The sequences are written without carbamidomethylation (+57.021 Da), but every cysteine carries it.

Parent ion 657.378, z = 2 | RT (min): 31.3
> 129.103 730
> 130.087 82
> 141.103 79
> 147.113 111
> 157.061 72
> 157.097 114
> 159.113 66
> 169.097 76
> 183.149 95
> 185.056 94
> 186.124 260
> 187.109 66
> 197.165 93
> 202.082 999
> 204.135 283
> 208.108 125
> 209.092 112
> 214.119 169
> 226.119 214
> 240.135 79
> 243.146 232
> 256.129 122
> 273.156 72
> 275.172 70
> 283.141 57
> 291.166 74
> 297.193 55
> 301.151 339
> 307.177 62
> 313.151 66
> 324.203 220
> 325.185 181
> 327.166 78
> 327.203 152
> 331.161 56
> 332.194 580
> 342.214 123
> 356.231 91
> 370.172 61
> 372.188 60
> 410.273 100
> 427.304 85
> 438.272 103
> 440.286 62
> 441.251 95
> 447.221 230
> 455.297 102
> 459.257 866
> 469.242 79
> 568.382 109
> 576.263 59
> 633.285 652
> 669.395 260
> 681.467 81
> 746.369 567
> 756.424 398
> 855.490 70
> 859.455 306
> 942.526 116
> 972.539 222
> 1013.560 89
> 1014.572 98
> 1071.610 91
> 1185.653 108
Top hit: KNVLLLGEDGAGK
Certainty: 0.99
Mods: none | Theoretical neutral mass: 1312.7351 Da | Measured neutral mass: 1312.741 Da | Stretches of unproven order: none
Assigned peaks:
y1 +K: 147.113
y2 +G: 204.135
y3 +A: 275.172
y4 +G: 332.194
y5 +D: 447.221
y6 +E: 576.263
y7 +G: 633.285
y8 +L: 746.369
y9 +L: 859.455
y10 +L: 972.539
y11 +V: 1071.610
y12 +N: 1185.653
b2 +KN: 243.146
b3 +V: 342.214
b4 +L: 455.297
b5 +L: 568.382
b6 +L: 681.467
y1-H2O: 129.103
y1-NH3: 130.087
y2-H2O: 186.124
y2-NH3: 187.109
b2-NH3: 226.119
b3-H2O: 324.203
b3-NH3: 325.185
b4-NH3: 438.272
a4: 427.304
int NV: 214.119
int NVL: 327.203
int NVLL: 440.286
Further peaks fit a co-eluting peptide: SNVASVSPIPAGSK (2+, m/z 657.36): b2 202.082, y3 291.166, b3 301.151, b4 372.188, y5 459.257, y7 669.395, y8 756.424, y9 855.490, y10 942.526, y11 1013.560

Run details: The analysed material came from Homo sapiens. Note that fragmentation was by HCD.